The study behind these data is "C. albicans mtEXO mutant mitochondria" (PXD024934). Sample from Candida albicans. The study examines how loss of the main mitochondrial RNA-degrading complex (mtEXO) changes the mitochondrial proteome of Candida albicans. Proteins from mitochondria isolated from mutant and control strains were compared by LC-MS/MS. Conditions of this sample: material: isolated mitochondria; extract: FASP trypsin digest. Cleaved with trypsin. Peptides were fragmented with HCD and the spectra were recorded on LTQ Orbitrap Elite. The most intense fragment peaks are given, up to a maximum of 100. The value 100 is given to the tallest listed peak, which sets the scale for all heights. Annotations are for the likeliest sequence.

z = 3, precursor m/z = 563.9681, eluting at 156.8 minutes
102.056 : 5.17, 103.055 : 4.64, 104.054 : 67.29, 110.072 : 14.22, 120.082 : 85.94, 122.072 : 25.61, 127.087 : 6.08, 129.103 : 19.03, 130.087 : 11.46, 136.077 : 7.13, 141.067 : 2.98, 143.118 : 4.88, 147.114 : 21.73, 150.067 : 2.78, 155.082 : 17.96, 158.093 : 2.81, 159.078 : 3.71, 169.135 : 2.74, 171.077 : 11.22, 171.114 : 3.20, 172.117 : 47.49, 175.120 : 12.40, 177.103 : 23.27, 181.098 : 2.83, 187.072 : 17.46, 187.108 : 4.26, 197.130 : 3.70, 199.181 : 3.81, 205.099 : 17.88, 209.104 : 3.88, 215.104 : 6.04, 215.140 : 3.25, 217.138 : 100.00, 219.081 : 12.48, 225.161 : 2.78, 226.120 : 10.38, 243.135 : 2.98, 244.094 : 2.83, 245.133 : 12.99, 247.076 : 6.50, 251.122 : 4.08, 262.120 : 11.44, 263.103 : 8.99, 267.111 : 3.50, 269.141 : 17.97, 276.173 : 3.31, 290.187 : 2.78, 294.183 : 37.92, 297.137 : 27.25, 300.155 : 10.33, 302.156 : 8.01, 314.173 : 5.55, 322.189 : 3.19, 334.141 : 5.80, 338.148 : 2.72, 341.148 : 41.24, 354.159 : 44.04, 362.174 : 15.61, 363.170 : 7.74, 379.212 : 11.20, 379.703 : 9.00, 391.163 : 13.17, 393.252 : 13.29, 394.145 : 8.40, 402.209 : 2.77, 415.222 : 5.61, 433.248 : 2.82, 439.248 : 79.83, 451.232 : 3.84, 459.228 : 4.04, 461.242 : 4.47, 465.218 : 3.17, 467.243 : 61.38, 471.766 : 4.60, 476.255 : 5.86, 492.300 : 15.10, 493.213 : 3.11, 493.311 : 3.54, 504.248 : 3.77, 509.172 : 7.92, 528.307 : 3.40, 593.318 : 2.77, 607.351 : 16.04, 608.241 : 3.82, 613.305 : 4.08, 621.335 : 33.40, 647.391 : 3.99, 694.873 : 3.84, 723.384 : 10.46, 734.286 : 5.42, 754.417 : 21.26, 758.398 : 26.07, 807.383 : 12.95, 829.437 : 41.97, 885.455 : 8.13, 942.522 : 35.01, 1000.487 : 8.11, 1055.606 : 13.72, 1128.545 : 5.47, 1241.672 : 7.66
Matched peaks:
  175.120 y1
  322.189 y2
  379.212 y3
  492.300 y4
  621.335 y5
  758.398 y6
  379.703 y6++
  829.437 y7
  415.222 y7++
  942.522 y8
  471.766 y8++
  1055.606 y9
  528.307 y9++
  1241.672 y11
  694.873 y12++
  723.384 y13++
  245.133 b2
  302.156 b3
  158.093 y1-NH3
  217.138 a2
  262.120 int GFG
  300.155 int GEI
  334.141 int FGE
  338.148 int AHE
  391.163 int GFGE
  451.232 int LAHE
  102.056 immonium E
  104.054 immonium M
  110.072 immonium H
  120.082 immonium F
Assignment: MLGFGEILAHEIGFR (firm)
Molecular formula: C78H120N20O20S
Cleavages seen: 12 of 14
Protein: Mim1p (MIM1, A0A1D8PSS3)
Location: 89-103
Taxon: Candida albicans
Precursor neutral mass: 1688.882 Da
Cleavage: one end was not made by the enzyme
Stretches of unproven order: M1-L2, G5-E6